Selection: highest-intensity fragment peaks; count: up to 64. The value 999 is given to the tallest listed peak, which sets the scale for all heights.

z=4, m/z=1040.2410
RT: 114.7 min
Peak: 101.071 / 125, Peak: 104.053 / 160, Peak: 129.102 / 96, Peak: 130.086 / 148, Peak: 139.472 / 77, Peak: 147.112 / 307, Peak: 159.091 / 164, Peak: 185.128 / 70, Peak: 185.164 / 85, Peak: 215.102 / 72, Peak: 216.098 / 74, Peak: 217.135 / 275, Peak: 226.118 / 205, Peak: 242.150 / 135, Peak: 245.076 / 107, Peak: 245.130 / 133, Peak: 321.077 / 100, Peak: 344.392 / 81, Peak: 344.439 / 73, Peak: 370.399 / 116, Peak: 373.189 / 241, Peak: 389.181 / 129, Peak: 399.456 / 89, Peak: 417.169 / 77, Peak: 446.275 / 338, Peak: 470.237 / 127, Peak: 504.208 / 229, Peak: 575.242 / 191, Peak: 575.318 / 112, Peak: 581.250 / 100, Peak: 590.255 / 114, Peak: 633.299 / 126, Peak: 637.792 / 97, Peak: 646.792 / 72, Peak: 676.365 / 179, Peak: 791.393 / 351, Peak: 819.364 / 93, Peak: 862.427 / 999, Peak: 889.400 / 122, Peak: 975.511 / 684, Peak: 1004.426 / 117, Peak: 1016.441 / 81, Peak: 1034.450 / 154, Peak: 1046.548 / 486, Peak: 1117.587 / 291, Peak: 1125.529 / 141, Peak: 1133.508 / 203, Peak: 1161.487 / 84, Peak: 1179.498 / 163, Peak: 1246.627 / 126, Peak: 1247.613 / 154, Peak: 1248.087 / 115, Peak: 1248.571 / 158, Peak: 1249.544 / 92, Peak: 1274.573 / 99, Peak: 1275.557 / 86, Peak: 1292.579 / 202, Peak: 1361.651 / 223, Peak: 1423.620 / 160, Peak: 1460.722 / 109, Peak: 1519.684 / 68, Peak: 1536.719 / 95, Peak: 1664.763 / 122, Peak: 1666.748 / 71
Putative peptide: VLC[Glutathione]GITADTIMLQPFPQYDASQVDEAALADTEWLK
Match confidence: low, 45%
Other possibilities: none of these, low, 55%
Measured neutral mass: 4156.935 Da
Labelled peaks: 862.427 [y(7)], 975.511 [y(8)], 1046.548 [y(9)], 791.393 [y(6)], 446.275 [y(3)], 147.112 [y(1)], 1117.587 [y(10)], 217.135 [internal IM-CO], 373.189 [internal MLQ], 504.208 [internal PQYD], 1361.651 [y(12)], 226.118 [internal QP], 1292.579 [b(10)], 575.242 [internal PQYDA], 676.365 [y(5)], 159.091 [Imm-W], 1179.498 [b(9)], 1423.620 [b(11)], 104.053 [Imm-M], 130.086 [y(1)-NH3], 1125.529 [y(20)²⁺], 242.150 [internal LQ], 245.130 [internal IM], 389.181 [internal PQY], 470.237 [internal QPFP], 1246.627 [y(11)], 633.299 [internal PFPQY], 101.071 [Imm-Q], 1664.763 [b(13)], 575.318 [y(4)], 1460.722 [y(13)], 245.076 [internal DE], 1274.573 [b(10)-H2O], 129.102 [y(1)-H2O], 1536.719 [b(12)], 185.164 [a(2)], 1161.487 [b(9)-H2O], 216.098 [internal SQ], 215.102 [internal VD], 185.128 [internal AL]

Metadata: Sample conditions: material: cell-free expression reaction (PURE system); time: 16 h at 37 °C; extract: tryptic digest. Peptides were produced with trypsin as the protease. These spectra were measured on Q Exactive.